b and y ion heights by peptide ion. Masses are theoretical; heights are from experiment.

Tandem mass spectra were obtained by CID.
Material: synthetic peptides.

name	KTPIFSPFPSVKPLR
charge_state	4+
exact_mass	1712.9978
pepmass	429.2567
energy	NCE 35
164.10 / 1% b3++
171.79 / 1% y4+++
175.12 / 1% y1
193.13 / 1% y3++
204.81 / 1% y5+++
220.65 / 1% b4++
230.15 / 1% b2
257.18 / 1% y4++
266.17 / 2% y7+++
288.20 / 1% y2
294.18 / 6% b5++
306.71 / 1% y5++
315.20 / 4% y8+++
327.20 / 1% b3
337.70 / 19% b6++
347.55 / 35% y9+++
350.23 / 1% y6++
376.56 / 29% y10+++
385.26 / 5% y3
386.22 / 2% b7++
398.76 / 8% y7++
440.29 / 14% b4
443.92 / 1% b12+++
463.27 / 1% y12+++
472.29 / 6% y8++
476.27 / 1% b13+++
495.63 / 2% y13+++
508.28 / 1% b9++
513.35 / 1% y4
520.82 / 100% y9++
529.31 / 2% y14+++
564.33 / 40% y10++
587.36 / 11% b5
601.33 / 1% b11++
612.42 / 1% y5
637.87 / 5% y11++
665.38 / 1% b12++
674.39 / 4% b6
694.41 / 1% y12++
699.45 / 1% y6
770.45 / 1% b14++
771.44 / 1% b7
796.50 / 1% y7
918.51 / 1% b8
1102.59 / 1% b10

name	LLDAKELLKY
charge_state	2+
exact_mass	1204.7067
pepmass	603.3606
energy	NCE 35
182.08 / 5% y1
227.18 / 21% b2
310.18 / 24% y2
333.20 / 1% y5++
342.20 / 16% b3
392.23 / 1% b7++
397.24 / 2% y6++
413.24 / 6% b4
423.26 / 8% y3
432.76 / 13% y7++
448.78 / 3% b8++
490.28 / 56% y8++
512.82 / 78% b9++
536.34 / 8% y4
541.33 / 4% b5
546.82 / 31% y9++
665.39 / 13% y5
670.38 / 30% b6
783.46 / 24% b7
793.48 / 15% y6
864.52 / 21% y7
896.55 / 100% b8
979.55 / 65% y8
1024.64 / 18% b9
1092.63 / 2% y9

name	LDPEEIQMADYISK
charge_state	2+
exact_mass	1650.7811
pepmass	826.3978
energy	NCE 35
234.14 / 1% y2
326.17 / 1% b3
347.23 / 1% y3
455.21 / 1% b4
478.23 / 1% y8++
510.29 / 3% y4
534.77 / 1% y9++
584.26 / 4% b5
599.29 / 1% y10++
625.32 / 5% y5
663.82 / 1% y11++
696.36 / 9% y6
697.34 / 11% b6
712.34 / 100% y12++
769.86 / 2% y13++
827.40 / 1% y7
955.46 / 9% y8
956.44 / 8% b8
1027.48 / 4% b9
1068.54 / 6% y9
1142.50 / 2% b10
1197.58 / 3% y10
1305.57 / 1% b11
1326.62 / 1% y11
1418.65 / 3% b12
1423.68 / 1% y12
1505.68 / 1% b13
1538.70 / 1% y13

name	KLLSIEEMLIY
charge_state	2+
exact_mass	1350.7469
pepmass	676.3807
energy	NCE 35
242.19 / 1% b2
278.20 / 1% b5++
295.17 / 20% y2
355.27 / 4% b3
407.24 / 1% b7++
408.25 / 3% y3
442.30 / 4% b4
472.76 / 5% b8++
529.30 / 39% b9++
539.29 / 4% y4
555.39 / 18% b5
585.84 / 83% b10++
668.33 / 2% y5
684.43 / 4% b6
797.37 / 9% y6
813.47 / 6% b7
910.46 / 3% y7
944.51 / 16% b8
997.49 / 4% y8
1057.60 / 100% b9
1110.58 / 2% y9
1170.68 / 32% b10
1223.66 / 1% y10

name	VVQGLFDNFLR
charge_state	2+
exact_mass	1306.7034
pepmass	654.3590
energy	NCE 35
199.14 / 3% b2
288.20 / 5% y2
327.20 / 9% b3
384.22 / 5% b4
406.21 / 1% y6++
435.27 / 5% y3
462.75 / 1% y7++
491.26 / 1% y8++
497.31 / 18% b5
549.31 / 12% y4
555.29 / 100% y9++
604.82 / 8% y10++
644.38 / 9% b6
664.34 / 27% y5
759.40 / 5% b7
811.41 / 76% y6
873.45 / 3% b8
924.49 / 13% y7
981.52 / 53% y8
1020.51 / 4% b9
1109.57 / 19% y9
1133.60 / 6% b10
1208.64 / 1% y10

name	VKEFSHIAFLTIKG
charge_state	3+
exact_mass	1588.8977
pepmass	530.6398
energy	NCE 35
159.11 / 1% y3++
179.11 / 1% b3++
204.13 / 6% y2
228.17 / 7% b2
266.18 / 1% y5++
296.16 / 2% b5++
317.22 / 3% y3
339.71 / 1% y6++
357.21 / 5% b3
364.69 / 12% b6++
375.23 / 3% y7++
418.27 / 10% y4
421.23 / 19% b7++
456.75 / 21% b8++
500.30 / 13% y9++
504.28 / 5% b4
543.82 / 3% y10++
586.83 / 7% b10++
591.31 / 1% b5
617.35 / 15% y11++
637.35 / 22% b11++
678.42 / 21% y6
681.87 / 100% y12++
693.89 / 19% b12++
728.37 / 14% b6
745.92 / 10% y13++
749.46 / 33% y7
757.94 / 3% b13++
841.46 / 3% b7
862.54 / 6% y8
912.49 / 2% b8
999.60 / 1% y9
1059.56 / 1% b9
1086.63 / 1% y10
1172.65 / 1% b10
1233.70 / 1% y11
1273.69 / 1% b11
1362.74 / 1% y12

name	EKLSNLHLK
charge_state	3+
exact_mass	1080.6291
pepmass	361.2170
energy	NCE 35
129.58 / 14% b2++
147.11 / 8% y1
186.12 / 1% b3++
199.13 / 9% y3++
229.63 / 1% b4++
255.67 / 11% y4++
258.14 / 1% b2
260.20 / 15% y2
286.66 / 1% b5++
312.70 / 12% y5++
343.20 / 1% b6++
371.23 / 2% b3
397.26 / 33% y3
411.73 / 5% b7++
412.75 / 100% y7++
458.26 / 1% b4
468.27 / 29% b8++
476.80 / 7% y8++
510.34 / 11% y4
572.30 / 1% b5
624.38 / 4% y5
685.39 / 1% b6
711.41 / 3% y6
822.45 / 1% b7

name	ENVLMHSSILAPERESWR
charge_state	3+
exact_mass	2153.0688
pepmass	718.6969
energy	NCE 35
244.09 / 5% b2
289.14 / 1% y4++
343.16 / 7% b3
361.20 / 2% y2
367.19 / 6% y5++
406.19 / 1% b7++
448.23 / 5% y3
456.25 / 4% b4
480.24 / 10% y7++
506.25 / 1% b9++
515.76 / 8% y8++
572.30 / 7% y9++
577.27 / 3% y4
587.29 / 6% b5
598.31 / 4% b11++
628.84 / 6% y10++
646.84 / 5% b12++
672.36 / 15% y11++
711.36 / 6% b13++
715.87 / 7% y12++
724.34 / 2% b6
733.37 / 2% y5
784.40 / 100% y13++
811.38 / 5% b7
849.92 / 91% y14++
862.42 / 3% y6
898.41 / 4% b8
906.46 / 60% y15++
956.00 / 9% y16++
959.47 / 2% y7
990.49 / 2% b17++
1011.49 / 1% b9
1030.51 / 1% y8
1124.58 / 1% b10
1143.59 / 2% y9
1195.61 / 2% b11
1256.67 / 1% y10
1292.67 / 1% b12
1421.71 / 1% b13